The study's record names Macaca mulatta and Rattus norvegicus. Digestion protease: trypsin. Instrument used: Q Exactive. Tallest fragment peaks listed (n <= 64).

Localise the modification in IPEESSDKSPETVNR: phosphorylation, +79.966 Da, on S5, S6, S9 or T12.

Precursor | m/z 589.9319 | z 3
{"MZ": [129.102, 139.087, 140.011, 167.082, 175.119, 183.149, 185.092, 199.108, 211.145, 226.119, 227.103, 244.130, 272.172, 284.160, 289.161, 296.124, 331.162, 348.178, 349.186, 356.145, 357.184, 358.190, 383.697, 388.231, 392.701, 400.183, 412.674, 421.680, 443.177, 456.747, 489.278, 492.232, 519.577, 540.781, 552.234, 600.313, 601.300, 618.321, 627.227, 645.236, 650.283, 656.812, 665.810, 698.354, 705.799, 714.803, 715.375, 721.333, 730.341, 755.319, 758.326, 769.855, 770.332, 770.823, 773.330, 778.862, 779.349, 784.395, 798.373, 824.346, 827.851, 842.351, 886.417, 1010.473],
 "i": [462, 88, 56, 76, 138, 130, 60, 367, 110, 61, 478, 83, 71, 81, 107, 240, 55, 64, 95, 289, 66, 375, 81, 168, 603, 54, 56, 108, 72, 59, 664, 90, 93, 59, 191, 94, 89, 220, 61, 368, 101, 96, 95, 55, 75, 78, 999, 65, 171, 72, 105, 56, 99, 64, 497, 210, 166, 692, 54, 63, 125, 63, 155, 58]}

The location is S9: IPEESSDKS(+79.97)PETVNR. Checked against b7+ at 758.326, b8+ at 886.417 and y8+ at 1010.473: S9 fits, no fit for S6. Modification at S9 explains y6++ at 358.190, y4+ at 489.278 and y6+ at 715.375; modification at T12 does not. The fragment evidence, b7+ at 758.326, b8+ at 886.417 and y8+ at 1010.473, agrees with S9 but not with S5.

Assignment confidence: confident
Interpreted peaks: 715.375 is y6+, 784.395 is y7-H3PO4+, 489.278 is y4+, 392.701 is y7-H3PO4++, 227.103 is int(PE), 358.190 is y6++, 645.236 is int(PEESSD), 199.108 is int(PE-CO), 356.145 is int(PEE), 618.321 is y5+, 778.862 is y14-H3PO4++, 552.234 is y14+++, 730.341 is y13-H3PO4++, 388.231 is y3+, 886.417 is b8+, 175.119 is y1+, 183.149 is a2+, 827.851 is y14++, 211.145 is b2+, 289.161 is y2+, 758.326 is b7+, 650.283 is y11++, 665.810 is y12-H3PO4++, 349.186 is y6-H2O++, 600.313 is y5-H2O+, 601.300 is y5-NH3+, 244.130 is int(DK), 714.803 is y12++, 705.799 is y12-H2O++, 443.177 is int(PEES), 456.747 is y8-H3PO4++, 1010.473 is y8+, 331.162 is int(SDK)